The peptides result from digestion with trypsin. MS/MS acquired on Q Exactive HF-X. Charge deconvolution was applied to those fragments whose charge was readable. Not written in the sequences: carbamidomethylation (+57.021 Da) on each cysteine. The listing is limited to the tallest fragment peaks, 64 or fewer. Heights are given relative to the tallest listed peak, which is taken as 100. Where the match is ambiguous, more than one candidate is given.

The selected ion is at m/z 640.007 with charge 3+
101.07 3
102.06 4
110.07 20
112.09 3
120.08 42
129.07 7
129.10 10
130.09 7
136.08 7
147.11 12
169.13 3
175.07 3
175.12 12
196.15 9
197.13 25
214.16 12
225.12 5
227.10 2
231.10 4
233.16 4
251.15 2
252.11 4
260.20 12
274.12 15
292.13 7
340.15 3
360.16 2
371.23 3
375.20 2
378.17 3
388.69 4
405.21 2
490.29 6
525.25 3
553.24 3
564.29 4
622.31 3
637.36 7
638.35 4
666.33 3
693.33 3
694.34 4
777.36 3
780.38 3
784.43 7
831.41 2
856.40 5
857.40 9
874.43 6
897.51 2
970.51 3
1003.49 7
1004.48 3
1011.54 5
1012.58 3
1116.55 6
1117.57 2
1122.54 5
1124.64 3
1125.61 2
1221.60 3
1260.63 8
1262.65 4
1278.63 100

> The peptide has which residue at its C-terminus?
Lysine (K)

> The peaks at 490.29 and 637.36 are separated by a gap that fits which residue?
The peaks are 147.07 apart, matching phenylalanine (F) with residue mass 147.07.

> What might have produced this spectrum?
  QIDSVNHLNLFFTELK, 99%

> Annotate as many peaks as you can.
ion	m/z
a1	101.07
imm E	102.06
imm H	110.07
imm F	120.08
y1-18	129.10
y1-17	130.09
y1	147.11
a2	214.16
b2-17	225.12
y2	260.20
b3-17	340.15
y3-18	371.23
b7-18^2	388.69
y4	490.29
y5	637.36
b7-17	777.36
y6	784.43
y7	897.51
b9-18	1003.49
b9-17	1004.48
b10-17	1117.57
y9	1124.64

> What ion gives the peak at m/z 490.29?
At m/z 490.29: y4, corresponding to the last 4 residues (TELK), charge 1+.

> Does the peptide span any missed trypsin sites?
The peptide contains none.

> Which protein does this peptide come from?
Elongator complex protein 1 (Elp1, Q8VHU4), residues 772 to 787; it is shared, with other genes numbering 1.